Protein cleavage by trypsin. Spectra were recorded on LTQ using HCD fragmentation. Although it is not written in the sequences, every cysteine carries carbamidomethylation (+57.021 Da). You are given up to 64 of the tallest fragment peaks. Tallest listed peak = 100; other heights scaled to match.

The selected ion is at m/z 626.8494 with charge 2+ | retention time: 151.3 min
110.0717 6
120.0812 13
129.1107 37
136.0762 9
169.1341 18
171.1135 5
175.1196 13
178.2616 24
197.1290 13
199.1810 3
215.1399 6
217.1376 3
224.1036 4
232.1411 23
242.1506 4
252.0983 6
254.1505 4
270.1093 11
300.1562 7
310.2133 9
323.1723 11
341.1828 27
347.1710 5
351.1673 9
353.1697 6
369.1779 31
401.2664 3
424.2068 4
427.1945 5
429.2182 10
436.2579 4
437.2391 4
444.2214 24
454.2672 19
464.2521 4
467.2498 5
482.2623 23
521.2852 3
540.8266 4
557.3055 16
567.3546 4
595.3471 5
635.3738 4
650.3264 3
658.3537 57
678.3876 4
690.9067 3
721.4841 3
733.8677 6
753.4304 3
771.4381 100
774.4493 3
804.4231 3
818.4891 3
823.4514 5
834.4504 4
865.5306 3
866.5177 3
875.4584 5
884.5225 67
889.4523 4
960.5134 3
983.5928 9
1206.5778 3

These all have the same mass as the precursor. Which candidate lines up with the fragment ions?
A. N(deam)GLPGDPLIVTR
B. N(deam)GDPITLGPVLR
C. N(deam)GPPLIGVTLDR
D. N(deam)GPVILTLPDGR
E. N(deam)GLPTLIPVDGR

Result: D, N(deam)GPVILTLPDGR. How many b and y ions does each candidate match? 2 for A, 2 for B, 4 for C, 14 for D and 4 for E.

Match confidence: near certain, 99%
Ion assignments: 169.1341 [int PV-CO], 175.1196 [y1], 197.1290 [int PV], 215.1399 [int LT], 232.1411 [y2], 252.0983 [b3-H2O], 254.1505 [int GPV], 270.1093 [b3], 310.2133 [int PVI], 341.1828 [a4], 347.1710 [y3], 351.1673 [b4-H2O], 369.1779 [b4], 427.1945 [y4-NH3], 444.2214 [y4], 454.2672 [a5], 464.2521 [b5-H2O], 482.2623 [b5], 540.8266 [y10 2+], 557.3055 [y5], 567.3546 [a6], 595.3471 [b6], 658.3537 [y6], 678.3876 [b7-H2O], 753.4304 [y7-H2O], 771.4381 [y7], 866.5177 [y8-H2O], 884.5225 [y8], 983.5928 [y9]